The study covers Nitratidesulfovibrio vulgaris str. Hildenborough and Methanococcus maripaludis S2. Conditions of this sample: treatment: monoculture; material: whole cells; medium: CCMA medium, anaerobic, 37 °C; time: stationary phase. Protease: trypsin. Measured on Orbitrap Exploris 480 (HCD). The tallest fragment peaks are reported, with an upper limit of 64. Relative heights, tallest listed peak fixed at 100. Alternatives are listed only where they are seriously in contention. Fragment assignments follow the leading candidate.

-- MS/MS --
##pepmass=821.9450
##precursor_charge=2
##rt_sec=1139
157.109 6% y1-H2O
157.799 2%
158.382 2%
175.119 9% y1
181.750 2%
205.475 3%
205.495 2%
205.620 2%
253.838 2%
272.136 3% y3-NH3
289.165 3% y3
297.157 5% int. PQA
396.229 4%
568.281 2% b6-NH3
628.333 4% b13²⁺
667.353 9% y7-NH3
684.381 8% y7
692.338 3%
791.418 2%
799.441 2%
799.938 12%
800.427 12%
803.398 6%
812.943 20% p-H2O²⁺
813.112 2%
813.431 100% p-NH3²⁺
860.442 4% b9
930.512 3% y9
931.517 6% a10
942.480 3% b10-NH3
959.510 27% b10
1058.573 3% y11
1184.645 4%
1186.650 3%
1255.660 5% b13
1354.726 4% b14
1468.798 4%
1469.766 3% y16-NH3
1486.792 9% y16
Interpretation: RTAQGAGAFVPQAVGGR
Posterior probability: 99%
PTMs: none
Monoisotopic mass: 1641.8699 Da
Explained intensity: 77%
Bond coverage: 8 of 16
Precursor neutral mass: 1641.875 Da
Residues the ladder does not order: T2-A6, G7-A8, P11-A13